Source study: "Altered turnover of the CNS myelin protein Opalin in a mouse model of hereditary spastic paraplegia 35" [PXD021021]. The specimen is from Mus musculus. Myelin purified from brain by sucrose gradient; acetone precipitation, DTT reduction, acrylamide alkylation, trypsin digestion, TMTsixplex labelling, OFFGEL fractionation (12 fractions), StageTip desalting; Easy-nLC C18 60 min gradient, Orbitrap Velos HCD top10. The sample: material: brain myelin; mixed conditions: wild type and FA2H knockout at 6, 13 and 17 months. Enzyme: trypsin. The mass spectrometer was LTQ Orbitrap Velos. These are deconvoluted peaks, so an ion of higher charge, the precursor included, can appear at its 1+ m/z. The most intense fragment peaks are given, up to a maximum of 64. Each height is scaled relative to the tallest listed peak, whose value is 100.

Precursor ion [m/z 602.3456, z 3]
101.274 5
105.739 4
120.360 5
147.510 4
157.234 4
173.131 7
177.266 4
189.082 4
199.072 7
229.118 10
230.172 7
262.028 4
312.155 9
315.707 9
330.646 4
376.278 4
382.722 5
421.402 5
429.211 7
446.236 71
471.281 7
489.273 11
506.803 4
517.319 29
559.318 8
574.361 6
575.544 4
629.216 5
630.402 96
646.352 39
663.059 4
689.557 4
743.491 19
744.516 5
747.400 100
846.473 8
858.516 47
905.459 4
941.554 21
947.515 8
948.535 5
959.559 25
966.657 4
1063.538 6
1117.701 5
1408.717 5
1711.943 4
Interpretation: (tmt)-SSLLLDTVTSIPSSR (0.99)
Monoisotopic mass: 1804.0145 Da
Error: +0.3 ppm
Share of listed intensity explained: 75%
Protein's organism: Mus musculus
Order not shown by the fragments: S1-L3, P12-R15
Peak assignments:
y4 446.236
y5 +I 559.318
y6 +S 646.352
y7 +T 747.400
y8 +V 846.473
y9 +T 947.515
b3 +(tmt)-SSL 517.319
b4 +L 630.402
b5 +L 743.491
b6 +D 858.516
b7 +T 959.559
y4-17 429.211
b7-18 941.554
int. LD 229.118
whole tag 230.172